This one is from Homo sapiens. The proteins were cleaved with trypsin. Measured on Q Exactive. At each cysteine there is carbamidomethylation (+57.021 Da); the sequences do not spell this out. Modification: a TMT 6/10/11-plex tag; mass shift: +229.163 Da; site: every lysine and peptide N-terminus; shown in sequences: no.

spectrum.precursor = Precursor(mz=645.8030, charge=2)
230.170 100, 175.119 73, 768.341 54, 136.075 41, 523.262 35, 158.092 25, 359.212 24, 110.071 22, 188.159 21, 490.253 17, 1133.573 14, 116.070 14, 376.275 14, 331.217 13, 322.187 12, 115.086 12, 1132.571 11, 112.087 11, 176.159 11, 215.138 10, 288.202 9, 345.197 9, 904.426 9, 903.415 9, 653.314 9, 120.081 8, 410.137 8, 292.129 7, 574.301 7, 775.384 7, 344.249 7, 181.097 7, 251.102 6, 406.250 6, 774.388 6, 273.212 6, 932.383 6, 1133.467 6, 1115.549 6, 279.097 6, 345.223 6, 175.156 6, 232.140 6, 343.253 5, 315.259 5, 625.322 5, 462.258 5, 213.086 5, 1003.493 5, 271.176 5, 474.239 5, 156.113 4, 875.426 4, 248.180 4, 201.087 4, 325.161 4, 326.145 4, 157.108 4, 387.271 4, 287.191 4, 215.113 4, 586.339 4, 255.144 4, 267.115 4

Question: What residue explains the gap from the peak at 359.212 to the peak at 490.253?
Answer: Measured gap 131.041 versus residue mass 131.040: a match to methionine (M).

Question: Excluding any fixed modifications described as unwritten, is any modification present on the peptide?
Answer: No, nothing to report.

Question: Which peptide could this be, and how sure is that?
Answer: EMYDYQGR (0.99)

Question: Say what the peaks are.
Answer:
- 175.119: y1+
- 232.140: y2+
- 523.262: y4+
- 932.383: y7+
- 359.212: b1+
- 490.253: b2+
- 653.314: b3+
- 768.341: b4+
- 157.108: y1-H2O+
- 158.092: y1-NH3+
- 215.113: y2-NH3+
- 331.217: a1+
- 462.258: a2+
- 625.322: a3+
- 251.102: YD-CO internal
- 279.097: YD internal
- 292.129: YQ internal
- 410.137: MYD internal
- 112.087: imm. R-NH3
- 136.075: imm. Y
- 230.170: cleaved tag

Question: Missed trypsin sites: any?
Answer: Zero.